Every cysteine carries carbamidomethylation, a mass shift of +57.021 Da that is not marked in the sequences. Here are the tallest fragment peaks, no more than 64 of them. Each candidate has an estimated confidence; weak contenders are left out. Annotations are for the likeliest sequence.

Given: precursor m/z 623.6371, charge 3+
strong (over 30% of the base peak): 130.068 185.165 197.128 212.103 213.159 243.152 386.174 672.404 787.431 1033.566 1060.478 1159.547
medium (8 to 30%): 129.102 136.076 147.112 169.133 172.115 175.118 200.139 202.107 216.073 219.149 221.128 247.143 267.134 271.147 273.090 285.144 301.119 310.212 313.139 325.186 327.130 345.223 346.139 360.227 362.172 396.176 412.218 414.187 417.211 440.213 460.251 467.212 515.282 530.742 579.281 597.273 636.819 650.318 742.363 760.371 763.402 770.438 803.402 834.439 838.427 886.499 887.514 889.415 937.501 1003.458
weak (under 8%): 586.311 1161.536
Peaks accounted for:
- a2, 243.15
- y9, 1060.48
- y10, 1159.55
- b3, 386.17
- y1, 175.12
- y13 2+, 742.36
- int(DPN), 327.13
- int(PNI), 325.19
- y3, 345.22
- y6, 760.37
- b2, 271.15
- int(DPNI), 440.21
- immonium Y, 136.08
- y9 2+, 530.74
- b5, 597.27
- y4, 460.25
- y8, 1003.46
- y11 2+, 636.82
- y7, 889.42
Possible peptides:
1. [+26.0157]-IMDPNIVGNEHYDVAR	very likely, 85%
PTMs: an acetaldehyde adduct on the N-terminus
Calculated monoisotopic mass: 1867.8887 Da
Backbone bonds with an ion: 11 of 15
From protein: ATP synthase F(1) complex catalytic subunit beta, mitochondrial (Atp5f1b, P56480)
Location: 407-422
Organism: Mus musculus

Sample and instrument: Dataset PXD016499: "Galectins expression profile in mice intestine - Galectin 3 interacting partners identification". Species of origin: Mus musculus. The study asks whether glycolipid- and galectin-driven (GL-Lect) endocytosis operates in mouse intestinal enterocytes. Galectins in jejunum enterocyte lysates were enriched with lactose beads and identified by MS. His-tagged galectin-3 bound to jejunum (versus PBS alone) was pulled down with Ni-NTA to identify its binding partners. Conditions of this sample: strain: C57BL/6; material: jejunum enterocytes. Digestion was done with trypsin. The spectra were recorded with HCD fragmentation.